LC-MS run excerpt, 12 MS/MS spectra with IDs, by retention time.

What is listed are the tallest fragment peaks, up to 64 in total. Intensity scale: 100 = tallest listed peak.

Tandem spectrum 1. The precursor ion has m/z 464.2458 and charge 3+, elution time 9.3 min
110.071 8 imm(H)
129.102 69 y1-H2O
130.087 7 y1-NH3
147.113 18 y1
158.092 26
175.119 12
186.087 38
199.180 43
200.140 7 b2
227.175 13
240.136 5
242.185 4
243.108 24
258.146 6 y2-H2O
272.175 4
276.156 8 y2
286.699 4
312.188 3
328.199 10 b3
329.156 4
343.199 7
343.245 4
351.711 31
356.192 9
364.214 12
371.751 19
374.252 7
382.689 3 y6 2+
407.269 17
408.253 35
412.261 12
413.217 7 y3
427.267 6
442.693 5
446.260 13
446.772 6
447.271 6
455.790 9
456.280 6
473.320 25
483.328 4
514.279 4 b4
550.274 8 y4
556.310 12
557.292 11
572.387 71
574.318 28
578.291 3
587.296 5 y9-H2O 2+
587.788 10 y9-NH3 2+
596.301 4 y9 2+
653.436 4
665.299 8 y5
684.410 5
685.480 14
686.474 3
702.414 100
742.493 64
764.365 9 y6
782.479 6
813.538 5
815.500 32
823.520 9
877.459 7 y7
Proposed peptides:
- AKQWIVDHHEK [probable]
PTMs: none
Molecular formula: C63H95N19O17
Backbone bonds with an ion: 9 of 10

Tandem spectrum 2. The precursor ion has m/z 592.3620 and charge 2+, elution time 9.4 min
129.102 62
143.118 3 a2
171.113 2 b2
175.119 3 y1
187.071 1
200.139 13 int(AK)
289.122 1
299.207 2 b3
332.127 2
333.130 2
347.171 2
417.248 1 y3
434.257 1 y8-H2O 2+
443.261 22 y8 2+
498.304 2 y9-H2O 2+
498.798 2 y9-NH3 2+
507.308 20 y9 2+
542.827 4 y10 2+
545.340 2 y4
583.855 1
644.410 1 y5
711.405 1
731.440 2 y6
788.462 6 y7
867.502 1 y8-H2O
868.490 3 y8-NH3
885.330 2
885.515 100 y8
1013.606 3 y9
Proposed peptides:
- VAKPGSVKLER [confident]
PTMs: none
Molecular formula: C52H94N16O15
Backbone bonds with an ion: 9 of 10

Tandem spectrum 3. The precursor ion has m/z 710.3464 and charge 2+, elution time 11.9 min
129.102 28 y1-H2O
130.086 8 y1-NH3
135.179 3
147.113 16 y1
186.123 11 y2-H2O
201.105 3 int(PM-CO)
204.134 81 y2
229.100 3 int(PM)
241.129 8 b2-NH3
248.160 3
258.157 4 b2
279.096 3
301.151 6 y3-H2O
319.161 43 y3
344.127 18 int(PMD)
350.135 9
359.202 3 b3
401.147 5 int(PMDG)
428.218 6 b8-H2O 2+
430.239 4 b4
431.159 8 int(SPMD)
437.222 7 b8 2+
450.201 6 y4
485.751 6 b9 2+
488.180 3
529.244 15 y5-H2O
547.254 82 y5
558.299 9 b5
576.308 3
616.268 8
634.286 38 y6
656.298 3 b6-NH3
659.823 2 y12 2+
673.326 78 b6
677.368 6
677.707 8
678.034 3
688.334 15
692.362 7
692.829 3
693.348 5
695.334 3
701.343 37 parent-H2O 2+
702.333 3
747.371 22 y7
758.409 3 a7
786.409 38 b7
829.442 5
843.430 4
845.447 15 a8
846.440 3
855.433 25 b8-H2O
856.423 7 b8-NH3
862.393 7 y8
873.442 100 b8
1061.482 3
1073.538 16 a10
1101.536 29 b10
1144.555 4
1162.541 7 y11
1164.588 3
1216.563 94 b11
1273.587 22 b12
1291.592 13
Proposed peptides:
- TRTAQDISPMDGK [confident]
PTMs: none
Molecular formula: C57H98N18O22S
Backbone bonds with an ion: 12 of 12

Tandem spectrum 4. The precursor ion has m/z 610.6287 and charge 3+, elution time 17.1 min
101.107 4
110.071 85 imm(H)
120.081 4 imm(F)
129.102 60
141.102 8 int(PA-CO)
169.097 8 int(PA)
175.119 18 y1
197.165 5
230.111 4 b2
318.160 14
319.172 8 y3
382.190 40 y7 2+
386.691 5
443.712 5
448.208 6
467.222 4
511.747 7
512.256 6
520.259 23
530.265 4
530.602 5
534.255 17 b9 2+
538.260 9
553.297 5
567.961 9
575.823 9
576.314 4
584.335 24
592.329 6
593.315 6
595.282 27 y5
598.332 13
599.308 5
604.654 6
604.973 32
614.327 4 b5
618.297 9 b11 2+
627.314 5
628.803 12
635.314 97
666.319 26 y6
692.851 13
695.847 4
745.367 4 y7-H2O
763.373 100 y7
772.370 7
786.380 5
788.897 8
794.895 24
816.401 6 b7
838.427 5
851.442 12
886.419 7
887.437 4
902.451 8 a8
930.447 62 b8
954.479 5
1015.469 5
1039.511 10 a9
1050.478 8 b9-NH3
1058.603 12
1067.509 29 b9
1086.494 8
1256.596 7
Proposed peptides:
- TQIRDVCNHPAFEGSR [confident]
PTMs: none
Molecular formula: C76H120N26O25S
Backbone bonds with an ion: 9 of 15

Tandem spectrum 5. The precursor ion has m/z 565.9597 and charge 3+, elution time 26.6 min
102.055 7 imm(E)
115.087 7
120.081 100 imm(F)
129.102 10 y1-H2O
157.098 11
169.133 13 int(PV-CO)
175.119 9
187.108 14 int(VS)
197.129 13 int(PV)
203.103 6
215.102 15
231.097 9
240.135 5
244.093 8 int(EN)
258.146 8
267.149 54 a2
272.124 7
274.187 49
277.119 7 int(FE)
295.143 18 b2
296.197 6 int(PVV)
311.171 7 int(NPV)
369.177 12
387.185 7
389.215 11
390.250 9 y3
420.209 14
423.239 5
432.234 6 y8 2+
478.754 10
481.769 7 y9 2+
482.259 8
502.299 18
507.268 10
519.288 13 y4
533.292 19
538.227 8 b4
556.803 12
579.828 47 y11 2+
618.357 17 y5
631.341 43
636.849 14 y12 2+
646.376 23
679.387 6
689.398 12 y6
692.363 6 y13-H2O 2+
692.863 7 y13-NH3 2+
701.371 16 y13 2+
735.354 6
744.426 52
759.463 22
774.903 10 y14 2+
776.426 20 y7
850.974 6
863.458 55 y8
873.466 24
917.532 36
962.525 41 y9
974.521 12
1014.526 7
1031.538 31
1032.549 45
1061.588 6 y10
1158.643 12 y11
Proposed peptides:
- FFENPVVSSAVESRK [confident]
PTMs: none
Molecular formula: C76H118N20O24
Backbone bonds with an ion: 12 of 14
Probable co-eluting peptide: VGTELEIDVR (2+), giving b2 157.098, y1 175.119, b3 258.146, y2 274.187, b4 387.185, y3 389.215, y4 502.299, y5 631.341, y6 744.426, y7 873.466, y8 974.521, y9 1031.538

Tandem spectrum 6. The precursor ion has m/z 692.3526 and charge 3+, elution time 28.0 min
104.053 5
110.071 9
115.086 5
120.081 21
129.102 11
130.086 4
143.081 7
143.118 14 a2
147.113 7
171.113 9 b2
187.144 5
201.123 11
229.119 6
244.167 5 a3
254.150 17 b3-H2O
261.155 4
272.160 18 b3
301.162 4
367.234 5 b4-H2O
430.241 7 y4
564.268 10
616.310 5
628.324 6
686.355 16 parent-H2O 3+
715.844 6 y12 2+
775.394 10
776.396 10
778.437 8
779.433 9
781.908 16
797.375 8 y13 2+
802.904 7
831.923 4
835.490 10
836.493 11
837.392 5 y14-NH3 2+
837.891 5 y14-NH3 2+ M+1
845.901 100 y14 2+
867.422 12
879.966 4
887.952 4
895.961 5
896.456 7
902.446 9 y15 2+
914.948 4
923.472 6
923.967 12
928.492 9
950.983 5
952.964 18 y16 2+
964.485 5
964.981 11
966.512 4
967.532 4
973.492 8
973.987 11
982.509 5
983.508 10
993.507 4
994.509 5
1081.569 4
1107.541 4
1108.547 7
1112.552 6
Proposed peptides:
- GITLPYAQRENSWEAPSR [probable]
PTMs: none
Molecular formula: C91H139N27O29
Backbone bonds with an ion: 6 of 17
Probable co-eluting peptide: GSRPMVFFANMGPLRQHK (3+), giving y1 147.113, b3 301.162, b6 628.324, b7 775.394, y7 835.490, b10 1107.541

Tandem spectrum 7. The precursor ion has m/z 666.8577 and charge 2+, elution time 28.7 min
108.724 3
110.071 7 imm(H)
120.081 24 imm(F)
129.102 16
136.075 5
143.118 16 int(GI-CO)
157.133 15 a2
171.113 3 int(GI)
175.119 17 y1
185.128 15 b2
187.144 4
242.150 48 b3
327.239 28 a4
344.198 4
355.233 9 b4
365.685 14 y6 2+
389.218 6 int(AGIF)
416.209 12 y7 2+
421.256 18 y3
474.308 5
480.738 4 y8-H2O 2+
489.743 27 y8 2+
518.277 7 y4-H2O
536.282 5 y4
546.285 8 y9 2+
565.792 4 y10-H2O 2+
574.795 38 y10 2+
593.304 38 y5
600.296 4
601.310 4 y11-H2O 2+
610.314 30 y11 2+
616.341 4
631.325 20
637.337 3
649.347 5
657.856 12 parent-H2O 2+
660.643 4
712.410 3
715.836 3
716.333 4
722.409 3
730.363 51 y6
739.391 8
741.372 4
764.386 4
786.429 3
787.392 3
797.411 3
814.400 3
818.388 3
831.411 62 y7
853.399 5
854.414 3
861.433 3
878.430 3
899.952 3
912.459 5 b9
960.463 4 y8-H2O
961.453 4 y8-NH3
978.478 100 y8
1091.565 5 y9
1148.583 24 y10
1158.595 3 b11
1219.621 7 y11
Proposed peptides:
- LAGIFTHGDFVR [confident]
PTMs: none
Molecular formula: C62H93N17O16
Backbone bonds with an ion: 10 of 11

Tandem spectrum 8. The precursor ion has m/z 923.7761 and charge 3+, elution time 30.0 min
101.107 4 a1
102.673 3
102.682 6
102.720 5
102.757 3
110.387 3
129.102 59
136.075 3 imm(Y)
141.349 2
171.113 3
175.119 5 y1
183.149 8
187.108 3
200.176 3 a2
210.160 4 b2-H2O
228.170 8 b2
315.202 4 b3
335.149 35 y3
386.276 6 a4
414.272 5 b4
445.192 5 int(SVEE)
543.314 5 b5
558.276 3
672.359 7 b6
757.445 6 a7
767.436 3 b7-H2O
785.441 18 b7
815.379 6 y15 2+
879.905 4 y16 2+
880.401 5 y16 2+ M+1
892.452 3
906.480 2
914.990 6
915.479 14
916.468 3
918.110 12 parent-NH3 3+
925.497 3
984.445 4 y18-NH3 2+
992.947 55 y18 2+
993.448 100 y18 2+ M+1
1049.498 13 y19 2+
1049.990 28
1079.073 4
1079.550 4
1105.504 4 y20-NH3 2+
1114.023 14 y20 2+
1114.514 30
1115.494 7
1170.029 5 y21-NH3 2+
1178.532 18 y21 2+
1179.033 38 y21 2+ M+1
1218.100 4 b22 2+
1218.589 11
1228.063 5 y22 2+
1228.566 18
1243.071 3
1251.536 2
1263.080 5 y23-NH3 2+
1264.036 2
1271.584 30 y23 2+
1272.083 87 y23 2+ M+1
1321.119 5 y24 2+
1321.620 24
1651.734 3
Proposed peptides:
- KVSVEELPEEYSGSMTLGRNLDGCR [probable]
PTMs: none
Molecular formula: C115H189N33O42S2
Backbone bonds with an ion: 11 of 24

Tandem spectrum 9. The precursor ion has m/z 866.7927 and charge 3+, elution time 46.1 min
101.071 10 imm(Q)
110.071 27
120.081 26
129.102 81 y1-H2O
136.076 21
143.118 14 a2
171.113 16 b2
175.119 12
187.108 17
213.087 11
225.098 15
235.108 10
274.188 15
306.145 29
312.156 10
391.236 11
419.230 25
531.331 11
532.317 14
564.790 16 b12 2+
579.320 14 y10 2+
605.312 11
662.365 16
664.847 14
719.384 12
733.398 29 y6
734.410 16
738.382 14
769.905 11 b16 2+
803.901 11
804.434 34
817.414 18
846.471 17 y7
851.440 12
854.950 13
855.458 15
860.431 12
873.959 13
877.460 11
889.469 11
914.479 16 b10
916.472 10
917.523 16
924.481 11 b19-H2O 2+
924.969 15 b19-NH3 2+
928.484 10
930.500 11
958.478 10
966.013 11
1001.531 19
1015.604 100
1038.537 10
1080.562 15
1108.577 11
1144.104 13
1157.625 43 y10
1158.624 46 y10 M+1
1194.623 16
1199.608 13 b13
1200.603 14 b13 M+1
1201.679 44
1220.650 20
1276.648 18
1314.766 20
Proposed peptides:
- AVLGKGMADAVDALEPDVLCLQEIK [probable]
PTMs: none
Molecular formula: C113H192N28O37S2
Backbone bonds with an ion: 8 of 24
Probable co-eluting peptide: YAAILWPALFGINKR (2+), giving y1 175.119, b2 235.108, b3 306.145, b4 419.230, b5 532.317, y9 1015.604, y10 1201.679, y11 1314.766

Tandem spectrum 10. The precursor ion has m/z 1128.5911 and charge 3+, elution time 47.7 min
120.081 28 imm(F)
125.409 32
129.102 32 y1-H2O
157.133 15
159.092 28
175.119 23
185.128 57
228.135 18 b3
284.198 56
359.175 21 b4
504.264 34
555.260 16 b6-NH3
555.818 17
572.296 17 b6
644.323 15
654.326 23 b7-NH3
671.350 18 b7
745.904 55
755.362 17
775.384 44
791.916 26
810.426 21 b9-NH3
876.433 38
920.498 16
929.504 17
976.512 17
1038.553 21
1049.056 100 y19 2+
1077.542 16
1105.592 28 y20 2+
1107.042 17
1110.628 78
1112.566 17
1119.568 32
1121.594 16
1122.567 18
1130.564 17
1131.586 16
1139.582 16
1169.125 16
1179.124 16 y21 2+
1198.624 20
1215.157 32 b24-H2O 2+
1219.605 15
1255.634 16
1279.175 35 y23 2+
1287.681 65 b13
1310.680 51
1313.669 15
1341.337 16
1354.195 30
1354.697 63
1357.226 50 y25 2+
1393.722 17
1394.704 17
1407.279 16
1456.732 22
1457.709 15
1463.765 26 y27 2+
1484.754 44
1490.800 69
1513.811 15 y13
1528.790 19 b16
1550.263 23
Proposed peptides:
- GGLMVNVGVEAFLPGSQVDIIPPRDLNEYVGK [probable]
PTMs: none
Molecular formula: C152H243N39O46S
Backbone bonds with an ion: 11 of 31

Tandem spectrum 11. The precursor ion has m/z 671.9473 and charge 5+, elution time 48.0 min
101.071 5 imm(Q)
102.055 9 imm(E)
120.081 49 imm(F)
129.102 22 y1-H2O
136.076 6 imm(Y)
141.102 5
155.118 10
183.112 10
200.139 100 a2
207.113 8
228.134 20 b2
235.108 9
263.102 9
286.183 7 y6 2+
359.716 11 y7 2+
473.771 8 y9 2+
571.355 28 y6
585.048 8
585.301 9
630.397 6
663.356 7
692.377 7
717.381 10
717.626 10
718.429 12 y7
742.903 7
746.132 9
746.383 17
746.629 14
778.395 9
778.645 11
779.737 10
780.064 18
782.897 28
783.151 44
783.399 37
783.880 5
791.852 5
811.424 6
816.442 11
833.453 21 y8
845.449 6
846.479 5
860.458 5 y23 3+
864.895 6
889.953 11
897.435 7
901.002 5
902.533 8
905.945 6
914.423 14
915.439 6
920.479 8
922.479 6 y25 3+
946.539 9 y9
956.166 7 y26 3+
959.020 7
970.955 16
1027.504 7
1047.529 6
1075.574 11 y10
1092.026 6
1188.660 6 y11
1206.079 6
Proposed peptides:
- NIFDTDAFAKYAADHQFVLLELDFPKAAGK [probable]
PTMs: none
Molecular formula: C157H231N37O45
Backbone bonds with an ion: 10 of 29

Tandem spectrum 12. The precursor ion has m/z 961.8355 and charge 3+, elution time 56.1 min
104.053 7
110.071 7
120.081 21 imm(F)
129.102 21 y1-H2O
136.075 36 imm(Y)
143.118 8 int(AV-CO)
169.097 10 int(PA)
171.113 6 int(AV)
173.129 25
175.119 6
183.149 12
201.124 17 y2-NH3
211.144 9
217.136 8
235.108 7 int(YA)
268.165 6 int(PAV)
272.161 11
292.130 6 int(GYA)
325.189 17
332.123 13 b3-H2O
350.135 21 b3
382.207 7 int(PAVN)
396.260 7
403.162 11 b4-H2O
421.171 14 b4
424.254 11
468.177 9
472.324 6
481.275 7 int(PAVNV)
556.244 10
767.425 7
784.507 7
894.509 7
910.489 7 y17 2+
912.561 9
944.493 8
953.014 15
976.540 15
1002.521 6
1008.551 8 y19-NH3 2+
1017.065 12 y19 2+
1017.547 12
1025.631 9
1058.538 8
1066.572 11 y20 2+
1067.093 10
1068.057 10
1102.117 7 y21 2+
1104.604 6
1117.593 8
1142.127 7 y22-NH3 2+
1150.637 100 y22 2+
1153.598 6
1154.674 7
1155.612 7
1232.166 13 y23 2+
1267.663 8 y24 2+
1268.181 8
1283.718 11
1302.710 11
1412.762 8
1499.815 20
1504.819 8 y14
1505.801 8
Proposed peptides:
- EGYAYPAVNVTTIEVINGALRAFSEAK [probable]
PTMs: none
Molecular formula: C130H203N33O41
Backbone bonds with an ion: 8 of 26

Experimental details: Derived from Akkermansia muciniphila ATCC BAA-835. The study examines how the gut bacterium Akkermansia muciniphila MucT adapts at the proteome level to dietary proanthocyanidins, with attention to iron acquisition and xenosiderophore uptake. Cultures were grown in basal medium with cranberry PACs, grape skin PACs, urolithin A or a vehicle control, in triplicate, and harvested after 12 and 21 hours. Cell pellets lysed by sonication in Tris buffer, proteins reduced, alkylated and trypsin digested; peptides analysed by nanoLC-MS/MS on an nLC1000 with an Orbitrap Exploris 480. Recorded for this sample: strain: MucT (ATCC BAA-835); material: cells; medium: basal medium; treatment: vehicle control; time: 21 h. Digest: trypsin. Spectra were recorded on Orbitrap Exploris 480 using HCD fragmentation.